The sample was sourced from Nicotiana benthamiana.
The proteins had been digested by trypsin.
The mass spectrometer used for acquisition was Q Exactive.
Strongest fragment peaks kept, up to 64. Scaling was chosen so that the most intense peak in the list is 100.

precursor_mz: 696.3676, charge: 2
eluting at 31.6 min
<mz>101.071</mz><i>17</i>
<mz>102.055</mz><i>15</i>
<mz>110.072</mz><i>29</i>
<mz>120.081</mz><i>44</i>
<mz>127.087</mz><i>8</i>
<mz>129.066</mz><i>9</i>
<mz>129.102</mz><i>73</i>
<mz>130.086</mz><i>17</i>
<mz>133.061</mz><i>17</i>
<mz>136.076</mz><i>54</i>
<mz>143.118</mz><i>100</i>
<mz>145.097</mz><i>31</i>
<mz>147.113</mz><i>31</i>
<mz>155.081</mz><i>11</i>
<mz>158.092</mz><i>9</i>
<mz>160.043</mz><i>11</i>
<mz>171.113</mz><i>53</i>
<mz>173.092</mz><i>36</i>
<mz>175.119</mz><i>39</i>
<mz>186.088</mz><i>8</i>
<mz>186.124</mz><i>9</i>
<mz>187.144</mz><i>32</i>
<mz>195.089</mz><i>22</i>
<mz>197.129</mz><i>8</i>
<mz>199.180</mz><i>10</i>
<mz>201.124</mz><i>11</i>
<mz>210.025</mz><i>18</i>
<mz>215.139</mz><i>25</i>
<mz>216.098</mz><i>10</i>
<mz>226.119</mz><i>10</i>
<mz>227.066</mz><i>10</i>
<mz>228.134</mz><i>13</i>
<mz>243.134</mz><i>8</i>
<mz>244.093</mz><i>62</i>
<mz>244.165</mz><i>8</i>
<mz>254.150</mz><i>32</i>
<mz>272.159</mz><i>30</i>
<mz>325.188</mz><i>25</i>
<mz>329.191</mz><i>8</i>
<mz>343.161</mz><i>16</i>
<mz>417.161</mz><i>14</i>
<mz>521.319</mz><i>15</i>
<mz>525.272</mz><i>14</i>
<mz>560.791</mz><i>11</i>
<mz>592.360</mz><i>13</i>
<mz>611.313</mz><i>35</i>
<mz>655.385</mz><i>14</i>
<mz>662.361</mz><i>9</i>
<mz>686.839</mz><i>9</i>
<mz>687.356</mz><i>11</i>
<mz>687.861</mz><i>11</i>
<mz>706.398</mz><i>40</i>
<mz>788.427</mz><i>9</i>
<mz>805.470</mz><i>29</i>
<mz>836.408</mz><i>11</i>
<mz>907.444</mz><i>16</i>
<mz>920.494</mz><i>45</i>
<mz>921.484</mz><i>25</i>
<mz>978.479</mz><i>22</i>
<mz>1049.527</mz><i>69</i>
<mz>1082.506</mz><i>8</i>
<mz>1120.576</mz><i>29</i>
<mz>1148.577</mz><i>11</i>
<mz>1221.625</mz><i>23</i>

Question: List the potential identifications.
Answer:
#1 GITAEDVNAAFRK, 99%

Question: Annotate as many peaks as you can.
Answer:
m/z 102.055: immonium E
m/z 120.081: immonium F
m/z 129.102: y1-H2O+
m/z 130.086: y1-NH3+
m/z 143.118: a2+
m/z 145.097: int TA-CO
m/z 147.113: y1+
m/z 155.081: int TA-H2O
m/z 158.092: int NA-CO
m/z 171.113: b2+
m/z 173.092: int TA
m/z 186.088: int NA
m/z 187.144: int IT-CO
m/z 197.129: int IT-H2O
m/z 215.139: int IT
m/z 244.165: a3+
m/z 254.150: b3-H2O+
m/z 272.159: b3+
m/z 325.188: b4-H2O+
m/z 417.161: int TAED
m/z 521.319: y4+
m/z 525.272: y9++
m/z 560.791: y10++
m/z 592.360: y5+
m/z 611.313: y11++
m/z 687.356: prec-H2O++
m/z 687.861: prec-NH3++
m/z 706.398: y6+
m/z 805.470: y7+
m/z 920.494: y8+
m/z 1049.527: y9+
m/z 1120.576: y10+
m/z 1221.625: y11+